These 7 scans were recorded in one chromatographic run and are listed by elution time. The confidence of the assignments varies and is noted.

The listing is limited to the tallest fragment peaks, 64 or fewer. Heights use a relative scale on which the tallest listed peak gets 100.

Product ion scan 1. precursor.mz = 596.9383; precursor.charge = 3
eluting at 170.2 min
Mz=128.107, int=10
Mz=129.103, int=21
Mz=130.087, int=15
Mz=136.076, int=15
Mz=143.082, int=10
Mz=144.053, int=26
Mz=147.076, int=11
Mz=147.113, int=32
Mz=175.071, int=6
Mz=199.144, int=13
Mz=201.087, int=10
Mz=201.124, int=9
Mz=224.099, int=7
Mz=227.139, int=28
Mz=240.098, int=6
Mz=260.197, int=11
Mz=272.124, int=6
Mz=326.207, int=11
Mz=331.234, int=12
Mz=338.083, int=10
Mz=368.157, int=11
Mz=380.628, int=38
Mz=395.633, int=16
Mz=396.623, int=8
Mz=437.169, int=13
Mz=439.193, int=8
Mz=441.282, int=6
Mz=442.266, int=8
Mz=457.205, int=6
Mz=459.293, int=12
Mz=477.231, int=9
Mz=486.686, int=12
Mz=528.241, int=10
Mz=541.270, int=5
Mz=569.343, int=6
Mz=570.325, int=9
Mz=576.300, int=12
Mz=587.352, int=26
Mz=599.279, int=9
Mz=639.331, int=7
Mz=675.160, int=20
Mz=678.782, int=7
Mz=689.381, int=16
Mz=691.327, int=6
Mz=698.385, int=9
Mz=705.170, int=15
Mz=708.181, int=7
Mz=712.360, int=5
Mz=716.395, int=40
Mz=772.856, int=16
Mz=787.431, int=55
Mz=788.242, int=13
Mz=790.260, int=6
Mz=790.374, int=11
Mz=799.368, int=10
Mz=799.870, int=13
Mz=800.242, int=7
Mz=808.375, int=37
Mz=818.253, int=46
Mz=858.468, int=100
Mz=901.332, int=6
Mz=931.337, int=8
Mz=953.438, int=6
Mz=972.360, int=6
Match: SSAYDQLIAAEQQAIK with an iron(III) ion in place of three protons (+52.911 Da) (unlocalised)
ID confidence: 90%
Protein match: Staphylococcal nuclease domain-containing protein 1 (Tudor-SN, Q9W0S7)
Labelled peaks:
129.103 → y1-18
130.087 → y1-17
136.076 → immonium Y
143.082 → int. AA
147.076 → a2
147.113 → y1
175.071 → b2
201.087 → int. AE
260.197 → y2
272.124 → int. AAE
331.234 → y3
441.282 → y4-18
442.266 → y4-17
457.205 → int. AEQQ
459.293 → y4
570.325 → y5-17
587.352 → y5
698.385 → y6-18
705.170 → b6
716.395 → y6
787.431 → y7
790.260 → a7
800.242 → b7-18
818.253 → b7
858.468 → y8
931.337 → b8

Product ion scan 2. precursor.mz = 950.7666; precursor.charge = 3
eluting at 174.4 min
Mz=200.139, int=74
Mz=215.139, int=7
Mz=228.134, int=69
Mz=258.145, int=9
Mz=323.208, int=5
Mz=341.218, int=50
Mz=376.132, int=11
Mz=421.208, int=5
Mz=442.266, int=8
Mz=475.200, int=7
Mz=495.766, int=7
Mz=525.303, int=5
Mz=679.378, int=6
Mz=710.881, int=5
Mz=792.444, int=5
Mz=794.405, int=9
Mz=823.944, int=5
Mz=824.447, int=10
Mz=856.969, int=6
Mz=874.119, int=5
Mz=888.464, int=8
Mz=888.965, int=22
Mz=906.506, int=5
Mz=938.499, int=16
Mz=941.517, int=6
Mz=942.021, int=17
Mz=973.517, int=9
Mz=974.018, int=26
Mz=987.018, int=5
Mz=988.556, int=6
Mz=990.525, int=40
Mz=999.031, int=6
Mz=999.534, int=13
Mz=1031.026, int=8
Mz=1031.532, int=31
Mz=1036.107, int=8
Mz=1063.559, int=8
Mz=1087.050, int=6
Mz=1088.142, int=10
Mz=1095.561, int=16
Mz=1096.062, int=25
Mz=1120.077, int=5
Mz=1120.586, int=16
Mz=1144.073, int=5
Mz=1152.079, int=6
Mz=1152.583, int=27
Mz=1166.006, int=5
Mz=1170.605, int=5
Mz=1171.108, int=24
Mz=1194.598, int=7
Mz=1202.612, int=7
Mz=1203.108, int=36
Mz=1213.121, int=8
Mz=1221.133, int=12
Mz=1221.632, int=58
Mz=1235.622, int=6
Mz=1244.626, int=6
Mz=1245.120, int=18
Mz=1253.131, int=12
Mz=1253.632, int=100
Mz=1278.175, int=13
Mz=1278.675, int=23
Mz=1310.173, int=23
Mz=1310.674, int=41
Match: FC[+125.0477]VISM[+15.9949]GHNADVNDNTPVDLEVYR as its M+1 isotope
ID confidence: 50%
Labelled peaks:
376.132 → b2
475.200 → b3
495.766 → y8^2
679.378 → y5
794.405 → y6
990.525 → y8

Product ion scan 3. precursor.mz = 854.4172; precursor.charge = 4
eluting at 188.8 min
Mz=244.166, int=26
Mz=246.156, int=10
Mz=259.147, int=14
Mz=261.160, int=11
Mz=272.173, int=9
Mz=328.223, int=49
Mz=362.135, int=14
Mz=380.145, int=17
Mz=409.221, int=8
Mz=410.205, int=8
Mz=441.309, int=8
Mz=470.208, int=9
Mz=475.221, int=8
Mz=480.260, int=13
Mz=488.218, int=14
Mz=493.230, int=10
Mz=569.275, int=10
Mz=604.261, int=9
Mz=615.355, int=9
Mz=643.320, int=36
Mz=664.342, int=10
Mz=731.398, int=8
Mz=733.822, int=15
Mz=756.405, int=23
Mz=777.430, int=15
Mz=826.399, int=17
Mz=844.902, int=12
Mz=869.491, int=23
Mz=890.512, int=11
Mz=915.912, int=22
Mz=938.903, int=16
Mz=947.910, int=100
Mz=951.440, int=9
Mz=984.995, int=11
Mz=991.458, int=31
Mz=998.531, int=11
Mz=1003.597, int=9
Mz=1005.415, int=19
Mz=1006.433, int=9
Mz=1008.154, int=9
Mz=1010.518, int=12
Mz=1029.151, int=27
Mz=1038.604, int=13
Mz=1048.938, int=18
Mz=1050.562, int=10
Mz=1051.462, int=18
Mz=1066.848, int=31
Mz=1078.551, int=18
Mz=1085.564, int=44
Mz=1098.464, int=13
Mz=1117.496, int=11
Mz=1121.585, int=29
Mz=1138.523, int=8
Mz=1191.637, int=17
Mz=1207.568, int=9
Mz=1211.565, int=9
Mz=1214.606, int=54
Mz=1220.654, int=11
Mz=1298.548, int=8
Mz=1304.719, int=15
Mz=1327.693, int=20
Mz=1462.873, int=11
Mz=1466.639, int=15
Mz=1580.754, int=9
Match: TLLLGN[+0.9840]GLHALIVSDPSPM[+15.9949]PHDGFTTSESSSSK as its M+2 isotope
ID confidence: 85%
Formula: C147H234N38O53S | Monoisotopic mass: 3411.6504 Da | Intensity explained: 35% | Protein match: RE02581p (Nrd1, Q5U158) | Order taken from the database: T1-L2, G5-A10, P16-M19, P20-D22, G23-K33
Labelled peaks:
328.223 → b3
441.309 → b4
733.822 → y14^2
915.912 → y18-64^2
938.903 → y18-18^2
947.910 → y18^2
991.458 → y29^3
1005.415 → y19^2
1029.151 → y30^3
1048.938 → y20^2
1066.848 → y31^3
1098.464 → y21^2
1117.496 → y11
1211.565 → y23^2
1466.639 → y14

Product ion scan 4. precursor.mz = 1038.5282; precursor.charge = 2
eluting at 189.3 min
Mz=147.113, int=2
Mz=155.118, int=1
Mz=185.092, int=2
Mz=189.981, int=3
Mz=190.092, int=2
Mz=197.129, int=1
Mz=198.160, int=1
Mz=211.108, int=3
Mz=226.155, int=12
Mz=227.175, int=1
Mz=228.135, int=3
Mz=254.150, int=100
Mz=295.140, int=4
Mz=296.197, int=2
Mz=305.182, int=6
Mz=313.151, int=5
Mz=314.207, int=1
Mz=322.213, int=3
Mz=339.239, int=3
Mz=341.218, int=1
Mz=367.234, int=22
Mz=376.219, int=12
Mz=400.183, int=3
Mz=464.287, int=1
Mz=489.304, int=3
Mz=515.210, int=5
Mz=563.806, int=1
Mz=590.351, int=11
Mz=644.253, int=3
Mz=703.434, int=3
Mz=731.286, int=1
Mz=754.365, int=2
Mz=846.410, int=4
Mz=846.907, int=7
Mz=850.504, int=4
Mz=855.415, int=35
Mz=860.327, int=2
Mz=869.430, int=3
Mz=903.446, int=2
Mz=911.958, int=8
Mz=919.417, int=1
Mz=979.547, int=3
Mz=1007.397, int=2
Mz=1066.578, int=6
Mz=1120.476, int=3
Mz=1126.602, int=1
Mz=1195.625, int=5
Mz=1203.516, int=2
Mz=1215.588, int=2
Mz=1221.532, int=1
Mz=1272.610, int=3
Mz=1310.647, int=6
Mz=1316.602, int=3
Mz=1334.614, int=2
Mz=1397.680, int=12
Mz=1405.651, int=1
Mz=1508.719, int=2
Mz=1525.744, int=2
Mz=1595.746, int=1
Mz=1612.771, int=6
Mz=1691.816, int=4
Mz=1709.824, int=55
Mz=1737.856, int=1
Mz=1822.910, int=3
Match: [+26.0157]-INIPSQSDESEFITIAGTK
ID confidence: 80%
Labelled peaks:
147.113 → y1
185.092 → int. PS
226.155 → a2
228.135 → int. NI
254.150 → b2
295.140 → int. PSQ-18
305.182 → y3
313.151 → int. PSQ
339.239 → a3
367.234 → b3
376.219 → y4
400.183 → int. PSQS
464.287 → b4
489.304 → y5
515.210 → int. PSQSD
590.351 → y6
644.253 → int. PSQSDE
703.434 → y7
754.365 → y14-18^2
846.410 → y16-18^2
846.907 → y16-17^2
850.504 → y8
855.415 → y16^2
903.446 → y17-17^2
911.958 → y17^2
979.547 → y9
1066.578 → y10
1195.625 → y11
1310.647 → y12
1397.680 → y13
1508.719 → y14-17
1525.744 → y14
1595.746 → y15-17
1612.771 → y15
1691.816 → y16-18
1709.824 → y16
1822.910 → y17

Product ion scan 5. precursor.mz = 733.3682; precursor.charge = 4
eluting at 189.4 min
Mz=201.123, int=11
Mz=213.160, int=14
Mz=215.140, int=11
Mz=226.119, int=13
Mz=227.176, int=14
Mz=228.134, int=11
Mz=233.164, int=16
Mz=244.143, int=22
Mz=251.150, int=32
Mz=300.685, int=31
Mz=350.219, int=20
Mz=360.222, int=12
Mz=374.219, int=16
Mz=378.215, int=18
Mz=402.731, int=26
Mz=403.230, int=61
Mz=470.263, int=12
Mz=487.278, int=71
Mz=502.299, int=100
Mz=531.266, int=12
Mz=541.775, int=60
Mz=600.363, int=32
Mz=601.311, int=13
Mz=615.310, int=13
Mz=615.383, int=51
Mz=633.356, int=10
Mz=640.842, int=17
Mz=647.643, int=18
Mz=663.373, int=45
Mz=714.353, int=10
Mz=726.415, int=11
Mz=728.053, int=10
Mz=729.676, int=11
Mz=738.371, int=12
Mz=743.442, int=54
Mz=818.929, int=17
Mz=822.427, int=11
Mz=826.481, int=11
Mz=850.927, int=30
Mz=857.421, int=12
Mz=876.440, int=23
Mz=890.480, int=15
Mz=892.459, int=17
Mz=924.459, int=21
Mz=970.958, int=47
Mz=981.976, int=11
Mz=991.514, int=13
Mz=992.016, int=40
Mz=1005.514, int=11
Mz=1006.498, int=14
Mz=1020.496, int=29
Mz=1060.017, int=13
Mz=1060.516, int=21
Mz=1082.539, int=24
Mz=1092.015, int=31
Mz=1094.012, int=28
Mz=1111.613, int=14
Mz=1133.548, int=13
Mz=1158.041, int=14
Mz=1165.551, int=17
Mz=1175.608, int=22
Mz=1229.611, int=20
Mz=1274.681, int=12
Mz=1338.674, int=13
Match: HLVHIFGYDFPQHYGEVM[+15.9949]QLVLDR as its M+1 isotope
ID confidence: 99%
Formula: C136H197N35O36S | Monoisotopic mass: 2928.4381 Da | Intensity explained: 77% | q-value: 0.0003 | Protein match: Ectopic P granules protein 5 homolog (Epg5, Q9VE34) | Order taken from the database: H1-L2, P11-Q12, G15-E16, L22-R24
Labelled peaks:
213.160 → int. LV
226.119 → int. PQ
244.143 → b4^2
251.150 → b2
300.685 → b5^2
350.219 → b3
374.219 → b6^2
402.731 → b7^2
403.230 → y3
487.278 → b4
502.299 → y4
531.266 → b13^3
541.775 → b9^2
600.363 → b5
615.310 → b10^2
615.383 → y5
647.643 → b16^3
726.415 → y6-17
729.676 → b18^3
738.371 → y12^2
743.442 → y6
818.929 → y14-64^2
826.481 → y7-64
850.927 → y14^2
890.480 → y7
892.459 → y15-64^2
924.459 → y15^2
970.958 → b16^2
981.976 → y16^2
1020.496 → b17^2
1060.017 → y18-64^2
1060.516 → y18-64^2 M+1
1082.539 → b9
1092.015 → y18^2
1094.012 → b18^2
1111.613 → y10-64
1133.548 → y19-64^2
1158.041 → b19^2
1165.551 → y19^2
1175.608 → y10
1229.611 → b10
1274.681 → y11-64
1338.674 → y11

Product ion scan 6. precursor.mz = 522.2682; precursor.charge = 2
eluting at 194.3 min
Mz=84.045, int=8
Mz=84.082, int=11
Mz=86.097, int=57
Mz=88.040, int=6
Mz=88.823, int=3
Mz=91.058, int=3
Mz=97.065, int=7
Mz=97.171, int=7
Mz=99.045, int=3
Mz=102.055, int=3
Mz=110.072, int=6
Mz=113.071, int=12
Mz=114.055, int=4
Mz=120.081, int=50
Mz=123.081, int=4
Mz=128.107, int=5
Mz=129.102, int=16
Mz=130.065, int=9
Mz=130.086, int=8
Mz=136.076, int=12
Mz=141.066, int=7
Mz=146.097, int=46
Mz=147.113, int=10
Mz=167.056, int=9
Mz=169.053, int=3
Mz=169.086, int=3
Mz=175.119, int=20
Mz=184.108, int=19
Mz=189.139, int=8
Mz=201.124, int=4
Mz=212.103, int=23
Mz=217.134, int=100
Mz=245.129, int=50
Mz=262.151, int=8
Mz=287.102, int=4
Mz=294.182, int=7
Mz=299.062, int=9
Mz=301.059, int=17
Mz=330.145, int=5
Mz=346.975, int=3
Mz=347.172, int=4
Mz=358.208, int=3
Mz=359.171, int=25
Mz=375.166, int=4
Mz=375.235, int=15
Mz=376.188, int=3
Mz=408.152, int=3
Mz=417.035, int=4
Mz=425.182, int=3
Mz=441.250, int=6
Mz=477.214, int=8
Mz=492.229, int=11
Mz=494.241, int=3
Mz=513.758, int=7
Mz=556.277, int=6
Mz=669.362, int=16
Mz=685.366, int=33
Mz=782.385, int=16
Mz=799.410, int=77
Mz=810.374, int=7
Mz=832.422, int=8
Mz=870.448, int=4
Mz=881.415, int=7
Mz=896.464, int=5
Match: [+26.0157]-FANYFLSR
ID confidence: 80%
Labelled peaks:
86.097 → immonium L/I
120.081 → immonium F
136.076 → immonium Y
146.097 → a1
175.119 → y1
201.124 → int. LS
217.134 → a2
245.129 → b2
262.151 → y2
358.208 → y3-17
359.171 → b3
375.235 → y3
425.182 → int. NYF
513.758 → parent-17^2
685.366 → y5
782.385 → b6
799.410 → y6
870.448 → y7

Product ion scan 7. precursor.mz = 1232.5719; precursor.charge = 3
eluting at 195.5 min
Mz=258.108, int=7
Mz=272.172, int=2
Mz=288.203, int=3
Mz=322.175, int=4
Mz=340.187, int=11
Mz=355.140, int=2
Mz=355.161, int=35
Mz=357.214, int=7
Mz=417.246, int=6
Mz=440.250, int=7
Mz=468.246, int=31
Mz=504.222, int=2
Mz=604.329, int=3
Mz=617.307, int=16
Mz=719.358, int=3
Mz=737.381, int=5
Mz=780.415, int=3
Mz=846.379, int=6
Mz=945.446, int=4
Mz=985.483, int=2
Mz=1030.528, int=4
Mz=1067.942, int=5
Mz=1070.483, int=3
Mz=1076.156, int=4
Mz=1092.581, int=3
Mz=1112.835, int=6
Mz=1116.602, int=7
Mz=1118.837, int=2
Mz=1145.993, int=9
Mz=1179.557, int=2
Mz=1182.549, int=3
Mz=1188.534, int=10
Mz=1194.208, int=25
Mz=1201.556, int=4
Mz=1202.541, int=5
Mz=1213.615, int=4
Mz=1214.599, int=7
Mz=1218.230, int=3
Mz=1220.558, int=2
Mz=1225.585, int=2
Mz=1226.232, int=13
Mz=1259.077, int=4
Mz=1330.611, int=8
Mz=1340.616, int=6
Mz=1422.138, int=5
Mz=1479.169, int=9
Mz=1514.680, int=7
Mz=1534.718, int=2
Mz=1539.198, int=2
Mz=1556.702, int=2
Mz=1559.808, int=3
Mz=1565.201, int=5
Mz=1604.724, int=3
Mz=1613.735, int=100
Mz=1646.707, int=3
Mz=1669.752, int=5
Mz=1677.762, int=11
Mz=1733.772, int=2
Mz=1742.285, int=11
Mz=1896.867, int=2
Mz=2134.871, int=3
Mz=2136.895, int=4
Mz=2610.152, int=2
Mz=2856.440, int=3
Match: LPEQPTANYYLLRPYC[+125.0477]NSDEQQVNDLC[+125.0477]TR as its M+2 isotope
ID confidence: 99%
Formula: C160H241N43O54S2 | Monoisotopic mass: 3692.6875 Da | Intensity explained: 79% | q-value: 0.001 | Protein match: protein O-GlcNAcase (Oga, Q9VDC9) | Order taken from the database: P14-C16, N17-D19, N24-D25, C27-R29
Labelled peaks:
258.108 → int. EQ
322.175 → b3-18
340.187 → b3
355.161 → int. PEQ
440.250 → a4
468.246 → b4
504.222 → y3
617.307 → y4
737.381 → b7
780.415 → b13^2
846.379 → y6
945.446 → y7
1067.942 → y16^2
1118.837 → y26^3
1145.993 → y17^2
1182.549 → b19^2
1194.208 → y28^3
1201.556 → y9
1202.541 → y18^2
1226.232 → parent-17^3
1259.077 → y19^2
1330.611 → y10
1340.616 → y20^2
1422.138 → y21^2
1479.169 → y22^2
1514.680 → y23^2
1539.198 → b25^2
1556.702 → y24-17^2
1559.808 → b13
1565.201 → y24^2
1604.724 → y25-18^2
1613.735 → y25^2
1646.707 → y13
1677.762 → y26^2
1733.772 → y27-17^2
1742.285 → y27^2
2134.871 → y16

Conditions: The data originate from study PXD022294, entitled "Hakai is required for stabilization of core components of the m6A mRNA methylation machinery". The material is from Drosophila melanogaster. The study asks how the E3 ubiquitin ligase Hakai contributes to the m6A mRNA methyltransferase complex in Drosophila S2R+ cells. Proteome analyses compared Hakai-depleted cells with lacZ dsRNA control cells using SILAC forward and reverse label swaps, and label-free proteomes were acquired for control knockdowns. Digestion enzyme: trypsin. Spectra were acquired by HCD fragmentation; the instrument was Q Exactive Plus.